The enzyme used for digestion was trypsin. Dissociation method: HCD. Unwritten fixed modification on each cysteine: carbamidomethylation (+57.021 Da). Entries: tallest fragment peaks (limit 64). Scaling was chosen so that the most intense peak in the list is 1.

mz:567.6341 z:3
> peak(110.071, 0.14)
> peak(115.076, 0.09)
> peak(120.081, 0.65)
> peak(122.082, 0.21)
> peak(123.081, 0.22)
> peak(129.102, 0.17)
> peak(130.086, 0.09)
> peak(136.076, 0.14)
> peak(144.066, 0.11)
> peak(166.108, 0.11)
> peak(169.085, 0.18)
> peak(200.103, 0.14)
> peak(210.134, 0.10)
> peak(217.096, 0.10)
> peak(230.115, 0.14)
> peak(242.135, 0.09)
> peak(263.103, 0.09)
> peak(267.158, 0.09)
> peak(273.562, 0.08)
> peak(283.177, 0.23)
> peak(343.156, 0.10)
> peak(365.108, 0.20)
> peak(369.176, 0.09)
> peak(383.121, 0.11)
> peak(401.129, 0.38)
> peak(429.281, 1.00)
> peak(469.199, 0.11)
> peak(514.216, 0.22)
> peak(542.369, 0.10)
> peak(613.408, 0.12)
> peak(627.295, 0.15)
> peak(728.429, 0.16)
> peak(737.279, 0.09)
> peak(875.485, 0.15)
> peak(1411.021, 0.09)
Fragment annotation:
429.281 → y4
542.369 → y5
613.408 → y6
728.429 → y7
875.485 → y8
401.129 → b3
514.216 → b4
627.295 → b5
129.102 → y1-H2O
130.086 → y1-NH3
383.121 → b3-H2O
144.066 → a1
200.103 → internal AQ
263.103 → internal FD
283.177 → internal PGK
120.081 → imm(F)
First choice: [+42.0106]-ENDLLAQFDAIPGKK
Match confidence: 0.90
Modified residues: acetylation on the N-terminus; Precursor error: +1.4 ppm; Explained intensity: 62%; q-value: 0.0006; Neutral mass: 1699.880 Da